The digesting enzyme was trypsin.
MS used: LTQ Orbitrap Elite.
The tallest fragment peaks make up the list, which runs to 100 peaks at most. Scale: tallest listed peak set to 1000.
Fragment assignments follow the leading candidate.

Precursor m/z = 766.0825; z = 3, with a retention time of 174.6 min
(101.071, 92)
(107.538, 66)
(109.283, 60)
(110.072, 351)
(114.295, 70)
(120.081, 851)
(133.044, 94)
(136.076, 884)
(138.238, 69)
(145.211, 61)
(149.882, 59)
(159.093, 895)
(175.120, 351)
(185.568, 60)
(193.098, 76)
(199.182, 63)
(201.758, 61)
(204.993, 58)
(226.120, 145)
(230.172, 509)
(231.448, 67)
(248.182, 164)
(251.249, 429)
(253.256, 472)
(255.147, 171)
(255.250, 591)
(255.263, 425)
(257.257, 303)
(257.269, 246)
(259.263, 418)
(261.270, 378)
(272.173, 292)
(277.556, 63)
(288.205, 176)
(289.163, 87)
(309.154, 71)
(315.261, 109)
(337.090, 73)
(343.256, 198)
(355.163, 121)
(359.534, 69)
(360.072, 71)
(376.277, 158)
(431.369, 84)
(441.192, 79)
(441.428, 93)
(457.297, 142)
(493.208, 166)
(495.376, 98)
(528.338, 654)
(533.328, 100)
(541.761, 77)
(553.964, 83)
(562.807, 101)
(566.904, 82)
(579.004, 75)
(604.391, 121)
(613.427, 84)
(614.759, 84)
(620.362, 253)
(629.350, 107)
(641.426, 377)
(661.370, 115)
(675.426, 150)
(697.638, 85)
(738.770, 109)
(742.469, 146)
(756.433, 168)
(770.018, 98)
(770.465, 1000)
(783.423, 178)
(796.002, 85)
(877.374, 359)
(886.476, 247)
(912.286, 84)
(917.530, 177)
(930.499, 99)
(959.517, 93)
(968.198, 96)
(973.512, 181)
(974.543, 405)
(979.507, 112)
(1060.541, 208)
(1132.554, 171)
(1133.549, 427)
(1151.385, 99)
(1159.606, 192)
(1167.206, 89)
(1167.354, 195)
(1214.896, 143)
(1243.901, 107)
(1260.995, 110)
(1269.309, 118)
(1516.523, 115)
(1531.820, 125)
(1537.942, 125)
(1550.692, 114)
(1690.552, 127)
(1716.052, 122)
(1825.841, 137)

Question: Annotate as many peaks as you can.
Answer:
175.12: y(1) +R
272.17: y(2) +P
661.37: y(5) +EFI
886.48: y(7) +PQ
973.51: y(8) +S
1060.54: y(9) +S
1159.61: y(10) +V
343.26: b(1) +[+229.1629]-L
457.30: b(3) +GG
528.34: b(4) +A
641.43: b(5) +L
770.47: b(6) +E
917.53: b(7) +F
974.54: b(8) +G
255.15: y(2)-NH3
315.26: a(1)
613.43: a(5)
742.47: a(6)
355.16: int PQE
101.07: immonium Q
120.08: immonium F
136.08: immonium Y
230.17: whole tag

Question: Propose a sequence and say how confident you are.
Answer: [+229.1629]-LGGALEFGYVSSPQEFIPR
Match confidence: confident, 99%
Probably mixed in: [+229.1629]-LYGGYFSDWVC[+57.0215]GGQWNR [z=3] - y(2) 289.16, b(4) 620.36, b(5) 783.42, y(7) 877.37, b(6) 930.50, b(8) 1132.55